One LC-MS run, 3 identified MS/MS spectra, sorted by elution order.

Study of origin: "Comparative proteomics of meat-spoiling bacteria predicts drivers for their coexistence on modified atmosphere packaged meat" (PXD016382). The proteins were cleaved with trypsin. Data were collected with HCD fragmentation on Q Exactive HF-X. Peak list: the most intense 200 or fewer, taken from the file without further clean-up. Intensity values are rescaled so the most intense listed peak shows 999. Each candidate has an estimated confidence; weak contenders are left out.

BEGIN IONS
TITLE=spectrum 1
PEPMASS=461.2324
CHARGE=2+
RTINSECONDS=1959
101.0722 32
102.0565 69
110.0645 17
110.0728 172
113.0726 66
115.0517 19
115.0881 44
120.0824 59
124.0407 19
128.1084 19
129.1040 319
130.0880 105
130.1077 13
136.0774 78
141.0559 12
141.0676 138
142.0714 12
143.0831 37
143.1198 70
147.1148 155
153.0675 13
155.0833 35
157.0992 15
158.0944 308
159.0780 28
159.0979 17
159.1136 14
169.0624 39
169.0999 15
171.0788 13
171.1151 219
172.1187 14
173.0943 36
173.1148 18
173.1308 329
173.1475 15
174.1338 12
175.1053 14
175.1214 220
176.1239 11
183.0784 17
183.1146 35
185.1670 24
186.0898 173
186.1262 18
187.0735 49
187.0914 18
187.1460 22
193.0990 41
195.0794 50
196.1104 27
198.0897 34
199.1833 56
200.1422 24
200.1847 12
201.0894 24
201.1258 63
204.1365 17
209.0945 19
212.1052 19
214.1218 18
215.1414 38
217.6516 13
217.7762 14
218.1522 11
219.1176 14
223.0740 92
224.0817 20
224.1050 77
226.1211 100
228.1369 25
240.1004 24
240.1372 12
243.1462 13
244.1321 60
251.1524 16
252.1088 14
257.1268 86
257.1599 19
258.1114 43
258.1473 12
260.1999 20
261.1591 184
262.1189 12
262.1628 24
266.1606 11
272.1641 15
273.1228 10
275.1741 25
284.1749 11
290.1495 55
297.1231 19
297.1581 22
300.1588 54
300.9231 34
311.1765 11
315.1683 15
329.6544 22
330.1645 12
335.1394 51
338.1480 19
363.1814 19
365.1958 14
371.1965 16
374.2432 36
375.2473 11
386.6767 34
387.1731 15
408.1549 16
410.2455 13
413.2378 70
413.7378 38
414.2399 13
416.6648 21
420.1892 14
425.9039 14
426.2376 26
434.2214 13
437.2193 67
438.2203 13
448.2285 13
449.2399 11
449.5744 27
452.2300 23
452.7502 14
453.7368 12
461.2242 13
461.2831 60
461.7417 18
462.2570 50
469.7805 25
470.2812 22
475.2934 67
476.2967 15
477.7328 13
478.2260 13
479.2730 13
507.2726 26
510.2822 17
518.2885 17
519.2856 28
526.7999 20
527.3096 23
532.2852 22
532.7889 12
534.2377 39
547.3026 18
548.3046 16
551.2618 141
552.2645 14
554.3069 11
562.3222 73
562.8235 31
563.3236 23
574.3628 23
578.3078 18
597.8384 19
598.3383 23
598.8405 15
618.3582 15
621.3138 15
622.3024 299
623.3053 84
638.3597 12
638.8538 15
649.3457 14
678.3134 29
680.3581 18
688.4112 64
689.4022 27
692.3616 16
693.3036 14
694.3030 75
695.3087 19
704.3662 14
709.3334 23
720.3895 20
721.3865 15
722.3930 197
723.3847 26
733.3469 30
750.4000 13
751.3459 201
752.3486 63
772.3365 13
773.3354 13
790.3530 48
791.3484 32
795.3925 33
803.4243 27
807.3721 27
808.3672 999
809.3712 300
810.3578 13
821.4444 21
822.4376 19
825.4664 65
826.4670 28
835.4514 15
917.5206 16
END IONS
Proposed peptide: IGEANFDR [confident]
Modified residues: none; Matched intensity: 37%; Bond coverage: 7 of 7; Organism: Leuconostoc gelidum; Stretches of unproven order: none
Fragment annotation:
y7	808.37
y1-NH3	158.09
y7 13C	809.37
y5	622.30
y1	175.12
b2	171.12
y6	751.35
y4	551.26
y5 13C	623.31
a2	143.12
imm E	102.06
y3	437.22
y6 13C	752.35
imm F	120.08
y2	290.15
b3	300.16
y7-H2O	790.35
int(GEA)	258.11
y4-NH3	534.24
int(GEA-H2O)	240.10
precursor-H2O++	452.23
y1-NH3 13C	159.10
b4	371.20
a3	272.16
y3-NH3	420.19
b2 13C	172.12
y4 13C	552.26
y3 13C	438.22
y1 13C	176.12
y2-NH3	273.12
Further peaks fit a co-eluting peptide: NAAANLHNVTINK (3+, m/z 460.59): y1 147.11, b2 186.09, b3 257.13, y2 261.16, y3 374.24, y4 475.29, y5 574.36, y6 688.41, y7 825.47

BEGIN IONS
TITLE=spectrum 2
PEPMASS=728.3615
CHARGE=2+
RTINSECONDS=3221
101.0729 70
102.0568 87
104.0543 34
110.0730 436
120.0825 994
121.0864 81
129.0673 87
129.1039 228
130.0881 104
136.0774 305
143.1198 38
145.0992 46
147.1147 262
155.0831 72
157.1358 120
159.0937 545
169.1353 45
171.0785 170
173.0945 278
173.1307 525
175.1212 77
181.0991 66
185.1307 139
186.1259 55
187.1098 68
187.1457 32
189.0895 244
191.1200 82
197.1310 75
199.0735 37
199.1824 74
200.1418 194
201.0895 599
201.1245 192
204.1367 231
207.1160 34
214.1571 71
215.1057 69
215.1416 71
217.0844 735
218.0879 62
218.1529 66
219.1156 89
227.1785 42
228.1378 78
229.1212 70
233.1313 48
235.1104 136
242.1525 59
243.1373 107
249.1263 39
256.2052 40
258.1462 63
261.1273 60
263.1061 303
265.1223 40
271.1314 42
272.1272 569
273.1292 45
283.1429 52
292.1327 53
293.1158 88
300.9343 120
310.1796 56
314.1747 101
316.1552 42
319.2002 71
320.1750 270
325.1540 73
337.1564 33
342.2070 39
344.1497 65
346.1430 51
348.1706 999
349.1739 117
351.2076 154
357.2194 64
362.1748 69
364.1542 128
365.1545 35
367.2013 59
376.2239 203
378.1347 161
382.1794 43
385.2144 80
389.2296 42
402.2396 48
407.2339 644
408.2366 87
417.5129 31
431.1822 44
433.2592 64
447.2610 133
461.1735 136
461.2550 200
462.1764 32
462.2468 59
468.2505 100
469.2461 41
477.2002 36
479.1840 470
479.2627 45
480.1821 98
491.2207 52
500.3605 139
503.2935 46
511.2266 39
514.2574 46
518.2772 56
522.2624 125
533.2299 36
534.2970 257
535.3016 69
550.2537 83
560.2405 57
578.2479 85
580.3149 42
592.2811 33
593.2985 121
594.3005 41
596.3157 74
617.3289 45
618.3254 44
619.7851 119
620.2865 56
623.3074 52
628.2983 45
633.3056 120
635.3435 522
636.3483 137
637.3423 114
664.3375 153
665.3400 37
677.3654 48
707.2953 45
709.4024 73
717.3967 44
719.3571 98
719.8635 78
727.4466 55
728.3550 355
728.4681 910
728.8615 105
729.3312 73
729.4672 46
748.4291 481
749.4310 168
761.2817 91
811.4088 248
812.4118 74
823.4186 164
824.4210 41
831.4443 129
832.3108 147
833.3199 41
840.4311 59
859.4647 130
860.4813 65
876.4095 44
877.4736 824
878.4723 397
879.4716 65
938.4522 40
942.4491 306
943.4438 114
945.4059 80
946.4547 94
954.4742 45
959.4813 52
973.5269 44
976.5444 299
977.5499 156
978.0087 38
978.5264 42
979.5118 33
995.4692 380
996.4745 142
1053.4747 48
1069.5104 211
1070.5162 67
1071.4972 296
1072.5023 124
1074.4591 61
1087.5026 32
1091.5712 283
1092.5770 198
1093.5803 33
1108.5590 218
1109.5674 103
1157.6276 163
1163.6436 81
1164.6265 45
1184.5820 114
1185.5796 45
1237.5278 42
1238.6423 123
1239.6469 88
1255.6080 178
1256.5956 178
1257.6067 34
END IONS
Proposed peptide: AEALEMFAADPYK [probable]
Modified residues: none; Matched intensity: 26%; Bond coverage: 11 of 12; Organism: Leuconostoc gasicomitatum; Stretches of unproven order: A1-E2
Fragment annotation:
imm F	120.08
y3	407.23
b2	201.09
b3	272.13
precursor++	728.36
y8	942.45
imm Y	136.08
y9	1071.50
a2	173.09
y1	147.11
y7	811.41
y1-H2O	129.10
y11	1255.61
y6	664.34
y4	522.26
y9 13C	1072.50
y5	593.30
y10	1184.58
precursor++ 13C	728.86
y1-NH3	130.09
int(EAL)	314.17
imm E	102.06
y3 13C	408.24
imm F 13C	121.09
b4	385.21
y7 13C	812.41
a4	357.22
b4-H2O	367.20
y2	310.18
y9-H2O	1053.47
b5	514.26
b3 13C	273.13
y10 13C	1185.58
y5 13C	594.30
y6 13C	665.34
imm M	104.05
Further peaks fit a co-eluting peptide: TDFDVELTSAGTAK (2+, m/z 727.86): b2 217.08, y2 218.15, y3 319.20, b3 364.15, y4 376.22, y5 447.26, b4 479.18, y6 534.30, y7 635.34, b6 707.30, y8 748.43, y9 877.47, y10 976.54, y11 1091.57, y12 1238.64

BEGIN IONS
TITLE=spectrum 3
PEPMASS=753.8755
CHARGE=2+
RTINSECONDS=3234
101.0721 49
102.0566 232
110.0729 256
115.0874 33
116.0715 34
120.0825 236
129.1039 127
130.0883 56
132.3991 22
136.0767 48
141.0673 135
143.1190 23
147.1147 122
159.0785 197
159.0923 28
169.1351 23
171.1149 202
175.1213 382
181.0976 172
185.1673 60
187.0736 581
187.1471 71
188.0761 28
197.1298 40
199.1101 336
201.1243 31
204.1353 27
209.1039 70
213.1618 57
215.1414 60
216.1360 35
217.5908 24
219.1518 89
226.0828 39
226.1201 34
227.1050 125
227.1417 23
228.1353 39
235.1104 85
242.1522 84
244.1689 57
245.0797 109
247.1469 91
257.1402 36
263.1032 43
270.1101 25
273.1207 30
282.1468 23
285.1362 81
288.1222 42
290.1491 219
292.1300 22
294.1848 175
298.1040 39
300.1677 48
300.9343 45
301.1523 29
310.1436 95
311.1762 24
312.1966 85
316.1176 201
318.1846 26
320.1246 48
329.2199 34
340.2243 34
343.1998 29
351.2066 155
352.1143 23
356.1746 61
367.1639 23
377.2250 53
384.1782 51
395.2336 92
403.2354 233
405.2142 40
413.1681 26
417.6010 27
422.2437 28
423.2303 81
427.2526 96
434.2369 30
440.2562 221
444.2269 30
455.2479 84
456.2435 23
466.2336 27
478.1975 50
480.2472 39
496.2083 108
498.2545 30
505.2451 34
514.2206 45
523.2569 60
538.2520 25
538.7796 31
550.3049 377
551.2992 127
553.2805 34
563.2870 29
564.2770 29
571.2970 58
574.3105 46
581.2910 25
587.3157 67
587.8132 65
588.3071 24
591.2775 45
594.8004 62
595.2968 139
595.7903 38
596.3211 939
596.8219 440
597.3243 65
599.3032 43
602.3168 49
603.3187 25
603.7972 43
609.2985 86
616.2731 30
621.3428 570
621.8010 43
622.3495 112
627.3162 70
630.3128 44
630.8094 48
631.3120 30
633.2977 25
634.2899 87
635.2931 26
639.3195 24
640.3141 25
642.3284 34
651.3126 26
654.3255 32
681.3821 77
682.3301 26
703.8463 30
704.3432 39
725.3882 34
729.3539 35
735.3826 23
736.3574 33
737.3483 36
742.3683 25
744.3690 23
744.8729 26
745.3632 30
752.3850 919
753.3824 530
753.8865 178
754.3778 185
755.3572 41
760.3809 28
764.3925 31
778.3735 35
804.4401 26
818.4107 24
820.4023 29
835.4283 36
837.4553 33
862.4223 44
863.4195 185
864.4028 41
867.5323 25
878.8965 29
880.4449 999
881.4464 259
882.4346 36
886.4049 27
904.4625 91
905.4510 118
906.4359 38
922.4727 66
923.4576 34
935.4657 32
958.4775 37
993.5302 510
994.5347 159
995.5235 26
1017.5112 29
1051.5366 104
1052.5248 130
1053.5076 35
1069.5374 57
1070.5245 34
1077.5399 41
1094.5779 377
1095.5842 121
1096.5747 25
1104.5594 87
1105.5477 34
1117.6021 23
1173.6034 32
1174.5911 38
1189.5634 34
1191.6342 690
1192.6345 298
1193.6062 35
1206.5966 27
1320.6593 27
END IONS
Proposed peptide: ADEPTLQMAFIDR [confident]
Modified residues: none; Matched intensity: 56%; Bond coverage: 10 of 12; Stretches of unproven order: A1-D2, Q7-M8
Fragment annotation:
y7	880.44
y10++	596.32
y10	1191.63
b2	187.07
y5	621.34
y8	993.53
y10++ 13C	596.82
y1	175.12
y9	1094.58
y4	550.30
int(PT)	199.11
y10 13C	1192.63
y7 13C	881.45
imm F	120.08
y3	403.24
imm E	102.06
int(PTLQ)	440.26
y2	290.15
int(PT-CO)	171.11
b3	316.12
a2	159.08
y7-NH3	863.42
int(PTL-H2O)	294.18
int(PT-H2O)	181.10
y8 13C	994.53
int(EP)	227.11
y9 13C	1095.58
y5 13C	622.35
int(DE)	245.08
b5-H2O	496.21
b6-H2O	609.30
int(PTL)	312.20
int(LQ)	242.15
int(TL-CO)	187.15
y10-H2O++	587.32
y10-H2O++ 13C	587.81
y10++ 13C2	597.32
int(TL)	215.14
int(PTLQM)	571.30
imm Q	101.07
b5	514.22
a3	288.12
int(TL-H2O)	197.13
b3-H2O	298.10
b7-H2O	737.35
y2-NH3	273.12
precursor-NH3++	745.36
int(TLQ)	343.20
b2 13C	188.08
b8	886.40
b4	413.17
precursor-H2O++	744.87